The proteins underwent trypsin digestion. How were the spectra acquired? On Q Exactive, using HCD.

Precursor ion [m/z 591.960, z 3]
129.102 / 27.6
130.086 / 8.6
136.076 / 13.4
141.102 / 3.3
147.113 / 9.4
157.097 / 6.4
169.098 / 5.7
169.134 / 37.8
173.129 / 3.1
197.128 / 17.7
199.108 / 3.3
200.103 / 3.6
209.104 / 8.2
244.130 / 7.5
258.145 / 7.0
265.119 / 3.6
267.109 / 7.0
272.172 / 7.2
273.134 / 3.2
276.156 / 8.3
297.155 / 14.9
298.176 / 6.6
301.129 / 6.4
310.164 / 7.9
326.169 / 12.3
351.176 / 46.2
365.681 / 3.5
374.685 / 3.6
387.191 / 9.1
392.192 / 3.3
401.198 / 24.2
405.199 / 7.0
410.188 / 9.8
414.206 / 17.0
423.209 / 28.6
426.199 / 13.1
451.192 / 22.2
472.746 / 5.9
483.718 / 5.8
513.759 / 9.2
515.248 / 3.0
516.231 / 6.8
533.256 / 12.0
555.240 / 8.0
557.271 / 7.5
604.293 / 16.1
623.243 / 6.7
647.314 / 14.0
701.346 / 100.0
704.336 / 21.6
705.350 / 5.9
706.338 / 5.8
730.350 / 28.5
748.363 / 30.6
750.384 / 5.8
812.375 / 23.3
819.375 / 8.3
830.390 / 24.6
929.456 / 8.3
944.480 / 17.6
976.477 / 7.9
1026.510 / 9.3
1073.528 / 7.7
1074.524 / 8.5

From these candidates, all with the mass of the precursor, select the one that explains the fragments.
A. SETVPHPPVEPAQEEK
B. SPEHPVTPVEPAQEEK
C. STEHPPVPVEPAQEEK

Pick B, SPEHPVTPVEPAQEEK. Matching b and y ions: 17 for A, 19 for B and 17 for C.

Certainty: high, 99%
Assignments: y1 = 147.113 | y2 = 276.156 | y3 = 405.199 | y4 = 533.256 | y5 = 604.293 | y6 = 701.346 | y6^2 = 351.176 | y7 = 830.390 | y8 = 929.456 | y9 = 1026.510 | y9^2 = 513.759 | b4 = 451.192 | b6 = 647.314 | b7 = 748.363 | b7^2 = 374.685 | b8^2 = 423.209 | b9 = 944.480 | b9^2 = 472.746 | b10 = 1073.528 | y1-18 = 129.102 | y1-17 = 130.086 | y2-18 = 258.145 | y3-18 = 387.191 | y4-18 = 515.248 | y4-17 = 516.231 | y7-18 = 812.375 | b7-18 = 730.350 | b7-18^2 = 365.681 | b8-18^2 = 414.206 | a2 = 157.097 | PA-28 internal = 141.102 | PA internal = 169.098 | PV-28 internal = 169.134 | PV internal = 197.128 | TP internal = 199.108 | AQ internal = 200.103 | EH internal = 267.109 | PAQ internal = 297.155 | PVT internal = 298.176 | PVE internal = 326.169 | EPAQ internal = 426.199 | PAQEE internal = 555.240 | b10 13C = 1074.524